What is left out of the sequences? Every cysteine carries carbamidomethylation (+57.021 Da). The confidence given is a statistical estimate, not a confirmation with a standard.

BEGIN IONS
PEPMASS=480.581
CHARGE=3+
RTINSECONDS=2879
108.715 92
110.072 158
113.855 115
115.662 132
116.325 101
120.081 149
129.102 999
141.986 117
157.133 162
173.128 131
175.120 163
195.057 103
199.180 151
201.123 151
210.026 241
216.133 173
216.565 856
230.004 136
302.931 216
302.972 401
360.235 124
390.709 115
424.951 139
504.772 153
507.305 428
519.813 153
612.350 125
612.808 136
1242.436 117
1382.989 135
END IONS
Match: SKTDLDCIFGKR
Match probability: 0.99
Modifications: only the fixed ones
Organism: Homo sapiens
Order not shown by the fragments: S1-K2, T3-D4, L5-D6, C7-I8, G10-K11
Fragment annotation: imm. F (120.081), y1+ (175.120), b2+ (216.133), y3+ (360.235), y6++ (390.709), y8++ (504.772), y4+ (507.305), y10++ (612.808)

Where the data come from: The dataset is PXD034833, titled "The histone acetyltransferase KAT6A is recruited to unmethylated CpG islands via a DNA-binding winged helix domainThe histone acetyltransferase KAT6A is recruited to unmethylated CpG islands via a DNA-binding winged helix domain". Source organism: Homo sapiens. Digest: trypsin. Which instrument and fragmentation? Q Exactive HF and HCD.